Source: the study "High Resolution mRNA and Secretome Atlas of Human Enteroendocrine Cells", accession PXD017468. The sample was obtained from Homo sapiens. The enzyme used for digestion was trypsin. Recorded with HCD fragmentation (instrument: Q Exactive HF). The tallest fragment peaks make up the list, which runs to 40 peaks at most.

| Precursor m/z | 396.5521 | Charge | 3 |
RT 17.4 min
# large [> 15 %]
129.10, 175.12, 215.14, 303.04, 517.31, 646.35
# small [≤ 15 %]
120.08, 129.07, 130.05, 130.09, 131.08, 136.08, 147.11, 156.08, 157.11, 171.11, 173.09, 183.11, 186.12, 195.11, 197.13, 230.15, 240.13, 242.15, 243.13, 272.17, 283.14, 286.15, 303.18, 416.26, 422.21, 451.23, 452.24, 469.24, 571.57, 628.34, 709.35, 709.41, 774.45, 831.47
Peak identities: 157.11: y1-18; 175.12: y1; 215.14: a2; 243.13: b2; 286.15: y2-17; 303.18: y2; 416.26: y3; 517.31: y4; 628.34: y5-18; 646.35: y5; 774.45: y6; 831.47: y7
Putative peptide: LENGKETLQR [high]
Elemental formula: C49H86N16O18
Theoretical neutral mass: 1186.6306 Da
Error: +3.3 ppm
Explained intensity: 35%
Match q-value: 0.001
Termini: one end was not made by the enzyme
Order not fixed by the main ion series: L1-E2